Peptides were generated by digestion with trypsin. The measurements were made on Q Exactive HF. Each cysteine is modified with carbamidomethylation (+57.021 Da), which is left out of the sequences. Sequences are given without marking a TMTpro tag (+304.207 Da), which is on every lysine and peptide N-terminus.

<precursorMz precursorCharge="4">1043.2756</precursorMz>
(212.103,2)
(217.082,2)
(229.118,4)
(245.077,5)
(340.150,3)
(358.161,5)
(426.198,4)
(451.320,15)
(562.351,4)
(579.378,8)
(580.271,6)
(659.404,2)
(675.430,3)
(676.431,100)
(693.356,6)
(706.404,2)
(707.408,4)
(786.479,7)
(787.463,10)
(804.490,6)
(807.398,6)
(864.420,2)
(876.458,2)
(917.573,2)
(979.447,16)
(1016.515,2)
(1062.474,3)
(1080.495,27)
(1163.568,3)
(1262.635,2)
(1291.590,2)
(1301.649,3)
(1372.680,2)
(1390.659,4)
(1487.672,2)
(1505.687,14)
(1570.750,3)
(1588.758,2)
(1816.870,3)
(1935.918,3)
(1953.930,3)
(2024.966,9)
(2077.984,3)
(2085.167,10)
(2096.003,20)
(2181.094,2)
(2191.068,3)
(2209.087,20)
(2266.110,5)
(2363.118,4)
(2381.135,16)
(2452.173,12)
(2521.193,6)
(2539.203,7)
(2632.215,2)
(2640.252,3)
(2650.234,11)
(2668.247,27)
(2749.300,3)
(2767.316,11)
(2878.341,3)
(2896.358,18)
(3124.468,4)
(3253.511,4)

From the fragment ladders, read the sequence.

At charge 4+, a precursor m/z of 1043.2756 gives a neutral mass of 4169.073 Da.

y series from the C-terminal end, starting value H2O + H+ (19.018):
y1 451.320: +432.302 = K(+304.21)
y2 579.378: +128.058 = Q
y3 676.431: +97.053 = P
y4 804.490: +128.059 = Q
y5 917.573: +113.083 = L/I
Last y -> MH+ (whole peptide): 3252.51 = an unresolved gap

b fragments, read from the N-terminus, starting with one proton (1.007):
b2 580.271: +579.264 = a gap consistent with C(+57.02) + D, after taking off the terminal +304.21
b3 693.356: +113.085 = L/I
b4 807.398: +114.042 = N
b5 864.420: +57.022 = G
b6 979.447: +115.027 = D
b7 1080.495: +101.048 = T
b9 1291.590: +211.095 = a gap consistent with N + P
b10 1390.659: +99.069 = V
b11 1505.687: +115.028 = D
b? 1816.870: +311.183 = an unresolved gap
b? 1953.930: +137.060 = H
b? 2024.966: +71.036 = A
b? 2096.003: +71.037 = A
b? 2209.087: +113.084 = L/I
b? 2266.110: +57.023 = G
b? 2381.135: +115.025 = D
b? 2452.173: +71.038 = A
b? 2539.203: +87.030 = S
b? 2668.247: +129.044 = E
b? 2767.316: +99.069 = V
b? 2896.358: +129.042 = E
b? 3124.468: +228.110 = a gap consistent with D + L/I, or E + V, or M + P
b? 3253.511: +129.043 = E

That gives {579.264}LNGDT{211.095}VD{311.183}HAALGDASEVE{228.110}ELQPQK; these steps do not settle the rest. Each L may be isoleucine.

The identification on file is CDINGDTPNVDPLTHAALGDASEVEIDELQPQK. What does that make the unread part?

(+304.21)-C(+57.02)D weighs 579.265, for the gap of 579.264.
PN weighs 211.096, for the gap of 211.095.
PLT weighs 311.185, for the gap of 311.183.
ID weighs 228.111, for the gap of 228.110.
Whole peptide: calculated 4169.072 Da, measured 4169.073.

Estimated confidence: 99%
Peak identities: 451.320 y1+, 579.378 y2+, 676.431 y3+, 804.490 y4+, 917.573 y5+, 580.271 b2+, 693.356 b3+, 807.398 b4+, 864.420 b5+, 979.447 b6+, 1080.495 b7+, 1291.590 b9+, 1390.659 b10+, 1505.687 b11+, 1816.870 b14+, 1953.930 b15+, 2024.966 b16+, 2096.003 b17+, 2209.087 b18+, 2266.110 b19+, 2381.135 b20+, 2452.173 b21+, 2539.203 b22+, 2668.247 b23+, 2767.316 b24+, 2896.358 b25+, 3124.468 b27+, 3253.511 b28+, 562.351 y2-NH3+, 659.404 y3-NH3+, 786.479 y4-H2O+, 787.463 y4-NH3+, 1487.672 b11-H2O+, 1935.918 b15-H2O+, 2077.984 b17-H2O+, 2191.068 b18-H2O+, 2363.118 b20-H2O+, 2521.193 b22-H2O+, 2650.234 b23-H2O+, 2749.300 b24-H2O+, 2878.341 b25-H2O+, 2181.094 a18+, 2640.252 a23+, 212.103 internal-PN, 217.082 internal-DT, 229.118 internal-DI, 245.077 internal-DE, 340.150 internal-EVE-H2O, 358.161 internal-EVE, 426.198 internal-PNVD